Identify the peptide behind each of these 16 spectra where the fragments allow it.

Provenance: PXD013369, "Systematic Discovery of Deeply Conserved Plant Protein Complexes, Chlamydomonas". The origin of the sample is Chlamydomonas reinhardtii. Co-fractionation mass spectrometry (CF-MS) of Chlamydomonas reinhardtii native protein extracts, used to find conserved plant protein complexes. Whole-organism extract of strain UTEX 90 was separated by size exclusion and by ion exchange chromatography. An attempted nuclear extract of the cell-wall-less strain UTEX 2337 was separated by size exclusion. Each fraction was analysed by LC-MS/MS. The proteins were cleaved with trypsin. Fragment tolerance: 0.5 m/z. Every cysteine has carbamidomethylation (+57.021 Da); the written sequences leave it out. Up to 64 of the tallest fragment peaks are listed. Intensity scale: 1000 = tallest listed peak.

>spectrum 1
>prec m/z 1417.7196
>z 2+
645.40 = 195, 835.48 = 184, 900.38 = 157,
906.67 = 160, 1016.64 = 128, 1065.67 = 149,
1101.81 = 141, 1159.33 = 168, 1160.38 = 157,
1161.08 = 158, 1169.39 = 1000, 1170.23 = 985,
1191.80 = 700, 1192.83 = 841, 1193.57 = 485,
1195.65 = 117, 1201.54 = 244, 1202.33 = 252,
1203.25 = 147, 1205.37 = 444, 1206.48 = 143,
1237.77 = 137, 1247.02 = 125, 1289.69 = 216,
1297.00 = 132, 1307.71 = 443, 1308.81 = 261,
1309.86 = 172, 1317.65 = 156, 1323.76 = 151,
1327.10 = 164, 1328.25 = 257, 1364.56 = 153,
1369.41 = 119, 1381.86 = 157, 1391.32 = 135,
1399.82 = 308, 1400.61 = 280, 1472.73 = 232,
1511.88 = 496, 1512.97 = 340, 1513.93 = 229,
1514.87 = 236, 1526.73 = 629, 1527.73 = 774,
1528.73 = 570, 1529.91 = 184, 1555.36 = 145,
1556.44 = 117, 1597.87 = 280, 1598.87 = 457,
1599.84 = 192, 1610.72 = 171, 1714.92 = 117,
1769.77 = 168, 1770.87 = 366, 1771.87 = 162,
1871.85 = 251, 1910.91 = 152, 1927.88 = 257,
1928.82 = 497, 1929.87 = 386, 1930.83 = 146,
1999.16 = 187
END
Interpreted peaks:
645.40  y7
900.38  y10
1201.54  y13
1526.73  y16
1597.87  y17
1769.77  y19
1927.88  y21
1169.39  y25++
1381.86  y30++
835.48  b9
906.67  b10
1307.71  b15
1910.91  y21-NH3
1289.69  b15-H2O
1308.81  b15 M+1
Possible peptides:
1. AVAALAPQLAGTGDAPLDADDALAAAAAADR selected as M+1 (90%)
Protein's organism: Chlamydomonas reinhardtii

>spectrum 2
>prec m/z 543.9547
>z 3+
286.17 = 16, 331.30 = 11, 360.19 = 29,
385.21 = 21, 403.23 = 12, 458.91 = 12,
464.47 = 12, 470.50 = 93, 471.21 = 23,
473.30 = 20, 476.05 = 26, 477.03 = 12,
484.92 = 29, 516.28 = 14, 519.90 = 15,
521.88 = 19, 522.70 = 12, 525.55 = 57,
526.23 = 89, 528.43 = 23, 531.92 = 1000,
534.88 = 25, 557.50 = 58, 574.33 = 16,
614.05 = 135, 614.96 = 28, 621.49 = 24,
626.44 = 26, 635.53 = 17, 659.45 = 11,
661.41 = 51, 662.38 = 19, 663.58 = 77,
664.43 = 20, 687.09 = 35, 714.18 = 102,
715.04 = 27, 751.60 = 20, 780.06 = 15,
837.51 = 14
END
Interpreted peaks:
360.19  y3
473.30  y4
661.41  y6
614.05  y11++
663.58  y12++
714.18  y13++
484.92  b9++
528.43  b10++
470.50  y13-H2O+++
385.21  b4-H2O
626.44  b12-H2O++
662.38  y6 M+1
Possible peptides:
1. DSTVLAHIMSTLNAR selected as M+1 (99%)
Protein's organism: Chlamydomonas reinhardtii

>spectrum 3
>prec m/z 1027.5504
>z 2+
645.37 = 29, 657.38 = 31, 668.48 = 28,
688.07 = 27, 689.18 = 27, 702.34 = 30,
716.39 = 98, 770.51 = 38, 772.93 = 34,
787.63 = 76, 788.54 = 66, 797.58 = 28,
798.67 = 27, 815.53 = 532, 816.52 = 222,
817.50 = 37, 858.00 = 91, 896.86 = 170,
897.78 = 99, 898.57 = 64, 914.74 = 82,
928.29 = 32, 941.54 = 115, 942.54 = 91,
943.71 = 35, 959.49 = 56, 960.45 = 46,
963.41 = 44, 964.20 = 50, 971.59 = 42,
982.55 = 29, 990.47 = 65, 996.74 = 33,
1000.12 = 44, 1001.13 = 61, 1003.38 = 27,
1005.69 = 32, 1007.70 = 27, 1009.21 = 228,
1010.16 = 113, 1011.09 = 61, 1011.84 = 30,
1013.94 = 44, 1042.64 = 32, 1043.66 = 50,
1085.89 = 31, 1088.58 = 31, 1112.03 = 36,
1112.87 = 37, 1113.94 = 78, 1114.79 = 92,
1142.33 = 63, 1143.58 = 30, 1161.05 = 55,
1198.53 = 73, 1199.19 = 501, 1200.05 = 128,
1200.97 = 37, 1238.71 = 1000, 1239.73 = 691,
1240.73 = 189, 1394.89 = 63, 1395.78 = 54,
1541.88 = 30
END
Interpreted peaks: no assignments
Possible peptides: no confident match

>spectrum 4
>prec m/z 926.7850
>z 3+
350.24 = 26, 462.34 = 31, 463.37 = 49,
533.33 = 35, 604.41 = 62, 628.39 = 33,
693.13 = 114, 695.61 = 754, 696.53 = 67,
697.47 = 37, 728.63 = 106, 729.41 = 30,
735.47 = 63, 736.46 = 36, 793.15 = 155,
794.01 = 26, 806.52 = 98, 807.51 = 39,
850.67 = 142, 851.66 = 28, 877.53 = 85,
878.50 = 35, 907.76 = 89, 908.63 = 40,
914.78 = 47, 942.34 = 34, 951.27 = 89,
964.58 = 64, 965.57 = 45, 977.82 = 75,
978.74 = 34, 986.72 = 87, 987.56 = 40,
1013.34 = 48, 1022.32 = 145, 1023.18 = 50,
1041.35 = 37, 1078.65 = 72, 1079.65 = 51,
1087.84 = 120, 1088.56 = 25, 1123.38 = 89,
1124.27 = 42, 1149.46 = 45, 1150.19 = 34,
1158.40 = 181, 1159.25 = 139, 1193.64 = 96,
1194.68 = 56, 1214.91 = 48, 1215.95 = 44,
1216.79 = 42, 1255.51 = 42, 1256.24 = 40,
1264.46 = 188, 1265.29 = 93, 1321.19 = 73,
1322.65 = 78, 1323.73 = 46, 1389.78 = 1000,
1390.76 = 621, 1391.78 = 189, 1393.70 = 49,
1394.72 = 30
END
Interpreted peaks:
462.34  y4
533.33  y5
604.41  y6
735.47  y7
806.52  y8
964.58  y10
1158.40  y23++
1264.46  y25++
1321.19  y26++
350.24  b3
463.37  b4
628.39  b12++
693.13  b13++
728.63  b14++
793.15  b15++
850.67  b16++
907.76  b17++
951.27  b18++
986.72  b19++
1022.32  b20++
1087.84  b21++
1123.38  b22++
877.53  y9 or y17++
736.46  y7 M+1
807.51  y8 M+1
965.57  y10 M+1
Possible peptides:
1. HLVIPHLGASTEEAEDN(+0.98)SAAMAADTVK (65%)
2. HLVIPHLGASTEEAEDNSAAMAADTVK selected as M+1 (25%)
Protein's organism: Chlamydomonas reinhardtii

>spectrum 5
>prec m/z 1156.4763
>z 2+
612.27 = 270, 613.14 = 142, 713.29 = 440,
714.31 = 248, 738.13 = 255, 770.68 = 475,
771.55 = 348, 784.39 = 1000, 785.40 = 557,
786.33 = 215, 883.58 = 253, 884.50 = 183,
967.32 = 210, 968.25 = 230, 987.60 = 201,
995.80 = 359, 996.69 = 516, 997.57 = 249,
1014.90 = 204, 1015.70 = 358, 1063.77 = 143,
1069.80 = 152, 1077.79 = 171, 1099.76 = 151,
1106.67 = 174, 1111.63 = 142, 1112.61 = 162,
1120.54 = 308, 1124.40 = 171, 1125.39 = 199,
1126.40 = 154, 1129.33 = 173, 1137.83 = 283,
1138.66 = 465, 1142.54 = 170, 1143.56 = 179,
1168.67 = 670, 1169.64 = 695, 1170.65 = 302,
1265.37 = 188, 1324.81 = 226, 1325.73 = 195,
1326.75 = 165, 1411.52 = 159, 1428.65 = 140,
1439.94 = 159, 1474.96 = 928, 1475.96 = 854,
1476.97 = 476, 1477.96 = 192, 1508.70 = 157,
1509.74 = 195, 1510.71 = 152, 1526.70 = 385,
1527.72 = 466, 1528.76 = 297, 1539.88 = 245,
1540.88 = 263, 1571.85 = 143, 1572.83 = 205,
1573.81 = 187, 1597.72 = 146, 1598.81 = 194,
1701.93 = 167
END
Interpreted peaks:
612.27  y5
713.29  y6
784.39  y7
883.58  y8
996.69  y9
1111.63  y10
1168.67  y11
1324.81  y13
1571.85  y15
1142.54  b10
1526.70  b14
1597.72  b15
968.25  b8-H2O
1124.40  b10-H2O
1508.70  b14-H2O
613.14  y5 M+1
714.31  y6 M+1
785.40  y7 M+1
884.50  y8 M+1
997.57  y9 M+1
1325.73  y13 M+1
Possible peptides:
1. DDTFMESCGVGDLVATCYGGR selected as M+2 (90%)
Protein's organism: Chlamydomonas reinhardtii

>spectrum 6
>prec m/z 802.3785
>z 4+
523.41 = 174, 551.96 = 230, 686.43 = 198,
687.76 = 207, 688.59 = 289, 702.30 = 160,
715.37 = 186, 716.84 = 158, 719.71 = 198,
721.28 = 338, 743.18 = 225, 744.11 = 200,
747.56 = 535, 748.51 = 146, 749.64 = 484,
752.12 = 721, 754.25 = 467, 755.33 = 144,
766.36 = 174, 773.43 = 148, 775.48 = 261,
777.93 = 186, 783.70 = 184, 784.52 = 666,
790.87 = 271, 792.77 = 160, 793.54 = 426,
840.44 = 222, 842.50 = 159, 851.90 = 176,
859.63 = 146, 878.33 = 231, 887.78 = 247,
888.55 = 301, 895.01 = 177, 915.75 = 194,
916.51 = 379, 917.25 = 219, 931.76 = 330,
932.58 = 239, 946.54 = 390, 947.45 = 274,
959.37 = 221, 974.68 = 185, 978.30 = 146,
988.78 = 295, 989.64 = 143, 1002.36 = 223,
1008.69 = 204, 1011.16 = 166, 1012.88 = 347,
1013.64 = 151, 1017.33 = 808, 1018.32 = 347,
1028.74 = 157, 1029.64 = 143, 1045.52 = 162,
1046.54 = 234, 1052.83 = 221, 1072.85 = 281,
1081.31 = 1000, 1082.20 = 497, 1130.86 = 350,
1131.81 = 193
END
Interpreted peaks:
988.78  y17++
1017.33  y18++
1052.83  y19++
1081.31  y20++
721.28  y20+++
1130.86  y21++
754.25  y21+++
946.54  b10
1045.52  b11
931.76  y16++ or y26+++
947.45  b10 M+1
Possible peptides:
1. VAGDADM(+15.99)AAQVGAGNSGYFDLVDHDKLPAER selected as M+1 (85%)
Protein's organism: Chlamydomonas reinhardtii

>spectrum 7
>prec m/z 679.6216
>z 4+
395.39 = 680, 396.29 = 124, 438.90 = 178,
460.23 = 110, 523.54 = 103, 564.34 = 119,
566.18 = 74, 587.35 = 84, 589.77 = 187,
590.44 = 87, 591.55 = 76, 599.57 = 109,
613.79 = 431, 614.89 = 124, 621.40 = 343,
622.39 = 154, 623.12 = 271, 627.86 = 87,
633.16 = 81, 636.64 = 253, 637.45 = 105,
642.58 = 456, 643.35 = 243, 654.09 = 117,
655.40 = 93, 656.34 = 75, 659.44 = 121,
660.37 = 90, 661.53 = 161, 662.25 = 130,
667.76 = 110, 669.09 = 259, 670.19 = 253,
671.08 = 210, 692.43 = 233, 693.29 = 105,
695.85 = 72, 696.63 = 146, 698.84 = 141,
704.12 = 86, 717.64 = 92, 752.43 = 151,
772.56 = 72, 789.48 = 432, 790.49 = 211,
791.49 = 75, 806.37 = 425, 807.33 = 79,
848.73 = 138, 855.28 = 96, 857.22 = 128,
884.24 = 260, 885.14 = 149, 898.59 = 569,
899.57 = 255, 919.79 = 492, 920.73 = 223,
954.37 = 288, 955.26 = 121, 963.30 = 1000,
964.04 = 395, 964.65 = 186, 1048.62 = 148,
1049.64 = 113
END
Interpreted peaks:
564.34  y5
621.40  y6
692.43  y7
789.48  y8
395.39  y8++
752.43  b8
884.24  b20++
919.79  b21++
613.79  b21+++
963.30  b22++
642.58  b22+++
772.56  y8-NH3
848.73  b19++ or y28+++
622.39  y6 M+1
693.29  y7 M+1
790.49  y8 M+1
Possible peptides:
1. LGGLAPSRPAVVLHAGGAAAASPAGGGQFR selected as M+2 (90%)
Protein's organism: Chlamydomonas reinhardtii

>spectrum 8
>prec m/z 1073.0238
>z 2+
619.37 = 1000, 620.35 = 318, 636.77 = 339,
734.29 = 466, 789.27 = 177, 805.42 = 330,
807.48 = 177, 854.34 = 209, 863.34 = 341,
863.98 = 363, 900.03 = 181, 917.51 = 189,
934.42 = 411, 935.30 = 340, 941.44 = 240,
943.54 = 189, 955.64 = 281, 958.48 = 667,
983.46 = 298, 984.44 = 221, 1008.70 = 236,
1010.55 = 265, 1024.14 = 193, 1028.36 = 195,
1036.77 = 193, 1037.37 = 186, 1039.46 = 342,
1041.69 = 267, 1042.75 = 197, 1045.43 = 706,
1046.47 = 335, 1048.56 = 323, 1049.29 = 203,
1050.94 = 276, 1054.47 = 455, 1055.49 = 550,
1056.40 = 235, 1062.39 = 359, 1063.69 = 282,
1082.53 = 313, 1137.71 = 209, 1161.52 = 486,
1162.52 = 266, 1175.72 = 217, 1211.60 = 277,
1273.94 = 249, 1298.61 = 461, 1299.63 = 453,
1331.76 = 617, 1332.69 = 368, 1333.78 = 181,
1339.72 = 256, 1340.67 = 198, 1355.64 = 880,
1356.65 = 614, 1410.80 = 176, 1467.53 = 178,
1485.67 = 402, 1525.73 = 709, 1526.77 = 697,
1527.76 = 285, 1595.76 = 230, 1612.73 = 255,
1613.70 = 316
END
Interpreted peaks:
619.37  y5
734.29  y6
805.42  y7
934.42  y8
1062.39  y9
1161.52  y10
1298.61  y11
1355.64  y12
1612.73  y14
863.34  y15++
955.64  y17++
789.27  b7
983.46  b9
1082.53  b10
1339.72  b12
1410.80  b13
1525.73  b14
1063.69  p-H2O++
620.35  y5 M+1
984.44  b9 M+1
1162.52  y10 M+1
1299.63  y11 M+1
1340.67  b12 M+1
1356.65  y12 M+1
1526.77  b14 M+1
1613.70  y14 M+1
Possible peptides:
1. AYLALQEGHVQEADTQTNR selected as M+1 (99%)
Protein's organism: Chlamydomonas reinhardtii

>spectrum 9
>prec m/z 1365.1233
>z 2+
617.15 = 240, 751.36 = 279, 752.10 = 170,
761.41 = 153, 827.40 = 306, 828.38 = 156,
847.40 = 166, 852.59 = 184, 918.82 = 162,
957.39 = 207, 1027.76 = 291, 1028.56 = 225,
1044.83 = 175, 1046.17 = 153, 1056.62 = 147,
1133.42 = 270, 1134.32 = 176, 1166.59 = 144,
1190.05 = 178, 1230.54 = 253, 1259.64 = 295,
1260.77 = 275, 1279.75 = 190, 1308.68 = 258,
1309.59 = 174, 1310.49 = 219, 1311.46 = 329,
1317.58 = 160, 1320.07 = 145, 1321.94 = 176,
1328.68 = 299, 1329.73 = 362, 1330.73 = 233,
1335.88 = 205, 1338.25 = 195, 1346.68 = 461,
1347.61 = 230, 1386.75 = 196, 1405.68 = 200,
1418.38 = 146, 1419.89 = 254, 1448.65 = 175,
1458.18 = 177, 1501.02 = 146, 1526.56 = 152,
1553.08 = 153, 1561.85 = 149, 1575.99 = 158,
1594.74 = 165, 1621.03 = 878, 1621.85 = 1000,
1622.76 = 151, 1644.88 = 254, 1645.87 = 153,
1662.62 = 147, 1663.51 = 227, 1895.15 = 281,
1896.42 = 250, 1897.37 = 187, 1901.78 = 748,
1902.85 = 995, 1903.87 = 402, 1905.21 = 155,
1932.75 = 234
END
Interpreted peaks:
847.40  y7
1419.89  y12
1644.88  y15
1901.78  y17
1259.64  y22++
827.40  b7
1056.62  a9 or y19-H2O++
828.38  b7 M+1
1645.87  y15 M+1
1902.85  y17 M+1
Possible peptides:
1. LPPCMLDPCPAGEICVASPNWSTR selected as M+1 (25%)

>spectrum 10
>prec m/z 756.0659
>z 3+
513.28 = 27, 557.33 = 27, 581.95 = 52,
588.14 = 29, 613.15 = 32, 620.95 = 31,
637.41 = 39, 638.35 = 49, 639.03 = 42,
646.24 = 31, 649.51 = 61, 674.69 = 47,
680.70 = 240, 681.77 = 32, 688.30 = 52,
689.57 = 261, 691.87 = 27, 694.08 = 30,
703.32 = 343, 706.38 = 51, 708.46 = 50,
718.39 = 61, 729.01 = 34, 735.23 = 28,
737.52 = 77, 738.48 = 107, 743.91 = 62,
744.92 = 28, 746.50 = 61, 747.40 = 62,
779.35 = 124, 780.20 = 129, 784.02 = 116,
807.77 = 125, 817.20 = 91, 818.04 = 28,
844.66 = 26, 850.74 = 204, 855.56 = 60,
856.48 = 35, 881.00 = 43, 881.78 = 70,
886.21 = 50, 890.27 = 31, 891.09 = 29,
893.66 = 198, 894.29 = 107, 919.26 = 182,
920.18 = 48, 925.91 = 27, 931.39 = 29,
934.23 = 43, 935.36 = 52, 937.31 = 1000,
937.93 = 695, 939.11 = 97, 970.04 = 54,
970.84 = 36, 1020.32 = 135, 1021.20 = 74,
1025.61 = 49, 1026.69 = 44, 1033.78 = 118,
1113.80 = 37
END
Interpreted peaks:
637.41  y5
708.46  y6
855.56  y7
1025.61  y9
703.32  y12++
817.20  y14++
1020.32  y17++
680.70  y17+++
746.50  b6
779.35  b13++
856.48  y7 M+1
Possible peptides:
1. LLYDKLDELHGIFAHTSHR selected as M+1 (99%)
Protein's organism: Chlamydomonas reinhardtii

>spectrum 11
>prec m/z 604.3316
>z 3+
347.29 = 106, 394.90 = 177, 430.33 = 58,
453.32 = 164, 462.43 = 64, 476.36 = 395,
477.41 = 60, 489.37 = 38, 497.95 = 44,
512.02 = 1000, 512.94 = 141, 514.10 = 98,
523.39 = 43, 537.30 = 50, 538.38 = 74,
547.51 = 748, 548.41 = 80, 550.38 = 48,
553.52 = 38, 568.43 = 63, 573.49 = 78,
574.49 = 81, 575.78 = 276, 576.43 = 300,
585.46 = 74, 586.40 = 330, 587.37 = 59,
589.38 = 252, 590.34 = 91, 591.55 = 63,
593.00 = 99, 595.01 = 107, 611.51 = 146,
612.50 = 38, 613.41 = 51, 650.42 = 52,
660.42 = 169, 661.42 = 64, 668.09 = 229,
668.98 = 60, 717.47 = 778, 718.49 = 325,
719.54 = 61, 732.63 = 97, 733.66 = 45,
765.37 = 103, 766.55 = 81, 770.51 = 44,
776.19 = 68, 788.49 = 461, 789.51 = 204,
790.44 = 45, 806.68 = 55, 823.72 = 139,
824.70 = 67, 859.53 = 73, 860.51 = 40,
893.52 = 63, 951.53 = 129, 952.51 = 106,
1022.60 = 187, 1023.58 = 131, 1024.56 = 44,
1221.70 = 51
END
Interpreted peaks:
347.29  y3
476.36  y4
589.38  y5
660.42  y6
717.47  y7
788.49  y8
394.90  y8++
859.53  y9
430.33  y9++
523.39  y10++
806.68  y16++
537.30  b6
650.42  b7
765.37  b8
951.53  b9
1022.60  b10
512.02  b10++
547.51  b11++
575.78  b12++
1221.70  b13
611.51  b13++
668.09  b14++
732.63  b15++
770.51  y8-H2O
538.38  b11-H2O++
823.72  b17-H2O++
477.41  y4 M+1
590.34  y5 M+1
661.42  y6 M+1
718.49  y7 M+1
789.51  y8 M+1
860.51  y9 M+1
1023.58  b10 M+1
Possible peptides:
1. TPPGAILDWAAGALESLK selected as M+1 (99%)
Protein's organism: Chlamydomonas reinhardtii

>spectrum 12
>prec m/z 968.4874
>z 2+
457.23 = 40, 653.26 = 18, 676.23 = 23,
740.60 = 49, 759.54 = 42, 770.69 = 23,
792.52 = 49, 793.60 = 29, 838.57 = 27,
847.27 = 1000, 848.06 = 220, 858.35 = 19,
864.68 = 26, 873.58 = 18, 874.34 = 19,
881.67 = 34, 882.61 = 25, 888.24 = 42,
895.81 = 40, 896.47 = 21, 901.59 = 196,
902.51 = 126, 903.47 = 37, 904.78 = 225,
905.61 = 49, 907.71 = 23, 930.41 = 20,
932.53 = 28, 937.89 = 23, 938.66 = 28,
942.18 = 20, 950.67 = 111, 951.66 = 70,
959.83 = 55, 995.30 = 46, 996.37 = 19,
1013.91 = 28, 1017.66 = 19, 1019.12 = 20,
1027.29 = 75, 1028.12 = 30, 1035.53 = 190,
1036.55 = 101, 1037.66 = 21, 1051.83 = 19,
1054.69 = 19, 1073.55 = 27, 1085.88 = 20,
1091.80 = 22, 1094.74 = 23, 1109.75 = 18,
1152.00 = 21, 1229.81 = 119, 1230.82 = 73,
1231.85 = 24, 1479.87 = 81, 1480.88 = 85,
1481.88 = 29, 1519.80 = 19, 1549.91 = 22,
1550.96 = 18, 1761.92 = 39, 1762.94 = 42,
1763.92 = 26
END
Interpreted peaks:
901.59  y8
1073.55  y10
1479.87  y14
740.60  y14++
847.27  y16++
904.78  y17++
457.23  b5
1035.53  b11
1549.91  b16
1761.92  b18
1017.66  b11-H2O
1036.55  b11 M+1
1480.88  y14 M+1
1550.96  b16 M+1
1762.94  b18 M+1
Possible peptides:
1. GAN(+0.98)GRPPVIGDSWGALPDR (85%)
Protein's organism: Chlamydomonas reinhardtii

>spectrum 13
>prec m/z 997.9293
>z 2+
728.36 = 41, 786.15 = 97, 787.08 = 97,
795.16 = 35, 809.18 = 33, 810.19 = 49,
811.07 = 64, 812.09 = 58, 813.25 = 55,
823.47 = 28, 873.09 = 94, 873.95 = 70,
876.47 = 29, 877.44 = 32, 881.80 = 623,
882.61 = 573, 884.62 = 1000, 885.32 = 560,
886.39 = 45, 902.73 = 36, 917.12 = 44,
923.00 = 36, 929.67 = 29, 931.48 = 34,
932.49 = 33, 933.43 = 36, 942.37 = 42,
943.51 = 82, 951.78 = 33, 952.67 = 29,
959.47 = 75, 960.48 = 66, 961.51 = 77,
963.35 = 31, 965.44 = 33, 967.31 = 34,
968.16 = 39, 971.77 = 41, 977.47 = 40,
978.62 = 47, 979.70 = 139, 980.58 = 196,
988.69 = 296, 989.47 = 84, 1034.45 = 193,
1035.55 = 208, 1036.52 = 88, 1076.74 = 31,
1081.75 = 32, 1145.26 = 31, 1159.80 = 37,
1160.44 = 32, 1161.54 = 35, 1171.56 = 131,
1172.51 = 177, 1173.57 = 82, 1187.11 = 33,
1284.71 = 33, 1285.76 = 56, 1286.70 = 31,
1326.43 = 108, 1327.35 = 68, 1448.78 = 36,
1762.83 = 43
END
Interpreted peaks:
876.47  y7
977.47  y8
1034.45  y9
1171.56  y10
1284.71  y11
917.12  y16++
881.80  y15++ or b15++
Possible peptides:
1. CAPGCYLHGTCNQELGR selected as M+2 (80%)
2. CAPGCYLHGTCN(+0.98)QELGR selected as M+1 (5%)
Protein's organism: Chlamydomonas reinhardtii

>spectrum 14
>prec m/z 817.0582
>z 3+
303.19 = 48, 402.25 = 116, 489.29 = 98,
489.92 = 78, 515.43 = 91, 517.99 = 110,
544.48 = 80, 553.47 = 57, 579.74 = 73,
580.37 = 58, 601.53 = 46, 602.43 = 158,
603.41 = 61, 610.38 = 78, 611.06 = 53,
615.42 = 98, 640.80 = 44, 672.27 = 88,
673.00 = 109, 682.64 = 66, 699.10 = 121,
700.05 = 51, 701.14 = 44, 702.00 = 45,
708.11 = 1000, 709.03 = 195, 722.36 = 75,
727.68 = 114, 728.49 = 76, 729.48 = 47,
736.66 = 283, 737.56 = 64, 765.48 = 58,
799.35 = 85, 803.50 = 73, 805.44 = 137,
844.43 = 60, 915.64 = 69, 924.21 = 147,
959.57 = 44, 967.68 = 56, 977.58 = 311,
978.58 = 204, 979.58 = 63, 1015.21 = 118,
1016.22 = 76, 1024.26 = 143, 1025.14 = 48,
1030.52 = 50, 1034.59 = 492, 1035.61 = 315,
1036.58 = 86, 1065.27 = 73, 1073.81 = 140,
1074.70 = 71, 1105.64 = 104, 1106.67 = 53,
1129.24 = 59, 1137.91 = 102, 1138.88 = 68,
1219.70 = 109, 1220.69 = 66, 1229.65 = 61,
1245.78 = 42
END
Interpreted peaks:
303.19  y2
402.25  y3
515.43  y4
602.43  y5
765.48  y6
977.58  y8
489.29  y8++
1034.59  y9
517.99  y9++
1105.64  y10
553.47  y10++
1219.70  y11
610.38  y11++
844.43  b8
1030.52  b10
579.74  b12++
1229.65  b13
615.42  b13++
708.11  b15++
736.66  b16++
924.21  b19++
967.68  b20++
1024.26  b21++
1073.81  b22++
959.57  y8-H2O
699.10  b15-H2O++
727.68  b16-H2O++
1015.21  b21-H2O++
672.27  b14++ or y13-H2O++
1137.91  b23++ or y23-H2O++
603.41  y5 M+1
978.58  y8 M+1
1035.61  y9 M+1
1106.67  y10 M+1
1220.69  y11 M+1
Possible peptides:
1. RAAAEVMDGEGAANAGPDYSIVQR selected as M+1 (98%)

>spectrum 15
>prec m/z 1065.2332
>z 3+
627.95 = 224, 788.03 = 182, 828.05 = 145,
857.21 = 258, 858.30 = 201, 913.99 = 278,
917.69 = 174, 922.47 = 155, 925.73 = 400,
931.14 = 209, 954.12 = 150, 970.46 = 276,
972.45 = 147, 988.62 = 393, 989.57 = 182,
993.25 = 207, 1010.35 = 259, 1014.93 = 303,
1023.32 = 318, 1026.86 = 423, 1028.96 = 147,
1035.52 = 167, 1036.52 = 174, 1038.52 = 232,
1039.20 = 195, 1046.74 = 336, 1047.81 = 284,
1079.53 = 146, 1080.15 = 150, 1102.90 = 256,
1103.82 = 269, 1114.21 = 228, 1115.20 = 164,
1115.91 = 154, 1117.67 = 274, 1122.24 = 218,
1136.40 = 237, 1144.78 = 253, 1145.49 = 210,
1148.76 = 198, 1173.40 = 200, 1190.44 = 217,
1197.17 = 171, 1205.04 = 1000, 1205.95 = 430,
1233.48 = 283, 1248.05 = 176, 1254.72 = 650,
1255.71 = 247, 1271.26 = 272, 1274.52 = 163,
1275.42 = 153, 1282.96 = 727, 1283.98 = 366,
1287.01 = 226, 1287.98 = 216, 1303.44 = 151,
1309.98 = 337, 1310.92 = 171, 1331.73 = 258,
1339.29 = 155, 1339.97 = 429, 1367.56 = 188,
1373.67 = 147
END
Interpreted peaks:
917.69  y9
988.62  y10
1117.67  y11
1254.72  y12
1023.32  y20++
1136.40  y22++
1205.04  y23++
1282.96  y25++
1339.29  y26++
1026.86  y30+++
922.47  b9
1035.52  b10
1148.76  b11
857.21  b17++
970.46  b19++ or y10-H2O
989.57  y10 M+1
1255.71  y12 M+1
Possible peptides:
1. DTGEILGVHIIGLHAADLIHEASNAIATGQR selected as M+1 (90%)
Protein's organism: Chlamydomonas reinhardtii

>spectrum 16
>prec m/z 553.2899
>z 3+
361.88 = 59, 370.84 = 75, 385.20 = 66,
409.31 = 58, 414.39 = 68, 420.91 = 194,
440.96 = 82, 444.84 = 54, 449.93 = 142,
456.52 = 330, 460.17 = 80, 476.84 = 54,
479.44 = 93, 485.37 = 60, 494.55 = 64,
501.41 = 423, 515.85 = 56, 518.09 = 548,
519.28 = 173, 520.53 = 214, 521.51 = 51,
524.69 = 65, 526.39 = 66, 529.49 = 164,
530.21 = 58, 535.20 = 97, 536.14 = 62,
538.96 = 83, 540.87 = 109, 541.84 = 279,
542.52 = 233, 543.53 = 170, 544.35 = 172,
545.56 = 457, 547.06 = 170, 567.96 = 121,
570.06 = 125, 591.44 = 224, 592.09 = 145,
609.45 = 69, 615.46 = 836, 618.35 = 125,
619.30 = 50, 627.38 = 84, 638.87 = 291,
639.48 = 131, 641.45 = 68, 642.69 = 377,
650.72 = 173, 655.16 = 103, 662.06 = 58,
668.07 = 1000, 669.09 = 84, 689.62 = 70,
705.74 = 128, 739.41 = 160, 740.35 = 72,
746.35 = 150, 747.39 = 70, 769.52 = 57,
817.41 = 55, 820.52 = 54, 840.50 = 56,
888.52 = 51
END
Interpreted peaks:
618.35  y6
746.35  y7
817.41  y8
409.31  y8++
888.52  y9
444.84  y9++
641.45  b5
769.52  b6
840.50  b7
420.91  b7++
456.52  b8++
520.53  b9++
570.06  b10++
627.38  b11++
547.06  p-H2O+++
619.30  y6 M+1
747.39  y7 M+1
Possible peptides:
1. RLEELQAAQVDADAK selected as M+1 (99%)
Protein's organism: Chlamydomonas reinhardtii